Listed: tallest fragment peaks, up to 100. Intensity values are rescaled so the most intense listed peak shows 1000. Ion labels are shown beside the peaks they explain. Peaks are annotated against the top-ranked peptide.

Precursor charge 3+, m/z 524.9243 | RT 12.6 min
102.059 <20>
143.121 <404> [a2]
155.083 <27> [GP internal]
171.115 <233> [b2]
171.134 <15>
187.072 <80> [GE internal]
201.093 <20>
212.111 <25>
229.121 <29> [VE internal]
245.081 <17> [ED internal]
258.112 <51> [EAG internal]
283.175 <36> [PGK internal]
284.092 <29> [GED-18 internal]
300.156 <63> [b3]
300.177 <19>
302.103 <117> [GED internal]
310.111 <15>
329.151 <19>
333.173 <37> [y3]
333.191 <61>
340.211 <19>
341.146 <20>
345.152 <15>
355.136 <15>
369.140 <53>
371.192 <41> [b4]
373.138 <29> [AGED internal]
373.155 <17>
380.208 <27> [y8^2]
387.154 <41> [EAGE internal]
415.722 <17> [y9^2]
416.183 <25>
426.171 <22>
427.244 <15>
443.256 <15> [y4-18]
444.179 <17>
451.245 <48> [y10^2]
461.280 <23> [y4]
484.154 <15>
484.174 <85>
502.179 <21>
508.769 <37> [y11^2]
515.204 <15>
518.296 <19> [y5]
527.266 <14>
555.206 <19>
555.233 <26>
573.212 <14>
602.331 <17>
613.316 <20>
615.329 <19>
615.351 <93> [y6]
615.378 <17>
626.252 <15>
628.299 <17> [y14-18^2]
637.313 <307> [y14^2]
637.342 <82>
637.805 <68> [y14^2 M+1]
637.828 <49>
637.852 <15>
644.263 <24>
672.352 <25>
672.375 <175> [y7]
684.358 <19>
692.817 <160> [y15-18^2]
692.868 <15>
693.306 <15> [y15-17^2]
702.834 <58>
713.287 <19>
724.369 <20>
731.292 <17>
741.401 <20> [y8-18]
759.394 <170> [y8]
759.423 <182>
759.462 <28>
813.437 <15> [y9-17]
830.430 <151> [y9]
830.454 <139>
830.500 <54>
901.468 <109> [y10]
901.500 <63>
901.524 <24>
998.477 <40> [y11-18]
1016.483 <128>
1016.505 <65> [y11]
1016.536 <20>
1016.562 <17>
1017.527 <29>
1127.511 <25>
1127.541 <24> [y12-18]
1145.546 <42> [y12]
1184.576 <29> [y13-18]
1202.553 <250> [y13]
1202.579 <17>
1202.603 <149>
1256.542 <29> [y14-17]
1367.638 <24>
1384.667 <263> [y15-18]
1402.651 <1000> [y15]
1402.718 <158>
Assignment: AVEAGEDAASGPGKGEK
Probability correct: 0.99
Mods: none | Formula: C64H105N19O27 | Calculated monoisotopic mass: 1571.7427 Da | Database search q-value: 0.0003 | Observed mass: 1571.751 Da

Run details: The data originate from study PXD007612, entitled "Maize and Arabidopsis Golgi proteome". Species listed for the study: Arabidopsis thaliana and Zea mays. The proteins were cleaved with trypsin. Note that the instrument was TripleTOF 5600.